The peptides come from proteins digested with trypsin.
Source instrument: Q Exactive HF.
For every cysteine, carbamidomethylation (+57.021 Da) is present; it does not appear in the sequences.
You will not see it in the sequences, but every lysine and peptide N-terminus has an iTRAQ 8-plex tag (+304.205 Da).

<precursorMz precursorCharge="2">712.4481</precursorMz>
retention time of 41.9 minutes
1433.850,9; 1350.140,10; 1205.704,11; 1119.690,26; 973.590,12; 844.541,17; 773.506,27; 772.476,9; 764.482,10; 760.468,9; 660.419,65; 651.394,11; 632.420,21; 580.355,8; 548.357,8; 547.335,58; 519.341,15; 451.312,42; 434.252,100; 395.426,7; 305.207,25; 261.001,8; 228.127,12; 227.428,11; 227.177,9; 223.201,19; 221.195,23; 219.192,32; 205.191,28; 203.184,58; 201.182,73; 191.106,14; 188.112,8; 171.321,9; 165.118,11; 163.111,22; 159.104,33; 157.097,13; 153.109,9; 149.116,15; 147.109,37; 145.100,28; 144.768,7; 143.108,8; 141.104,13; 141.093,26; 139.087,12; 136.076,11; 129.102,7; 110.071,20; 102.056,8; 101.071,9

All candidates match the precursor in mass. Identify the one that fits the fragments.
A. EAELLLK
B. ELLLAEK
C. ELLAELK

ELLLAEK, listed as B.

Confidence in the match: confident, 98%
Explained peaks: immonium E = 102.06, b1 = 434.25, y1 = 451.31, a2 = 519.34, b2 = 547.34, y2 = 580.36, a3 = 632.42, y3 = 651.39, b3 = 660.42, y4 = 764.48, b4 = 773.51, b5 = 844.54, b6 = 973.59